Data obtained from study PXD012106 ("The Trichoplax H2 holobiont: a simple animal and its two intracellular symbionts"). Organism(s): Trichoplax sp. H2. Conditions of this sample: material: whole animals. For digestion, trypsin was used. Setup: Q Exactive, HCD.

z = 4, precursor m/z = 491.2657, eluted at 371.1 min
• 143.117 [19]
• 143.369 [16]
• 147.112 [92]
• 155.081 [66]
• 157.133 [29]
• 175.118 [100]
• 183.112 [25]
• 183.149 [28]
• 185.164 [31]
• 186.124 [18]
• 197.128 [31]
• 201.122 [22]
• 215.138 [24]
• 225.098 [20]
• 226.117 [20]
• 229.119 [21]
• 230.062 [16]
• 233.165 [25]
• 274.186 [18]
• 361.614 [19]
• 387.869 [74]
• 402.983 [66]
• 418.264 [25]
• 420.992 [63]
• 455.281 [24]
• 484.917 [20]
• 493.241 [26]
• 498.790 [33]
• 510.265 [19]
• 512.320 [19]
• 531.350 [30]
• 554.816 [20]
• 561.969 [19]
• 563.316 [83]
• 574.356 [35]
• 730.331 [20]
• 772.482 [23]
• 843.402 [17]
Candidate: GPLNQGGNVESHVVGELKK - fairly high, 90%
Formula: C84H140N26O28
Calculated monoisotopic mass: 1961.0330 Da
Mass error: +0.3 ppm
Matched intensity: 32%
Bonds covered: 8 of 18
From protein: Peroxisomal membrane protein PEX14 (TRIADDRAFT_57725, B3S087)
Residues: 226-244
Observed mass: 1961.034 Da
Annotated peaks: 147.112 y(1), 563.316 y(10)++, 155.081 b(2), 574.356 y(5), 498.790 y(9)++, 493.241 b(5)-NH3, 455.281 y(8)++, 772.482 y(7), 510.265 b(5)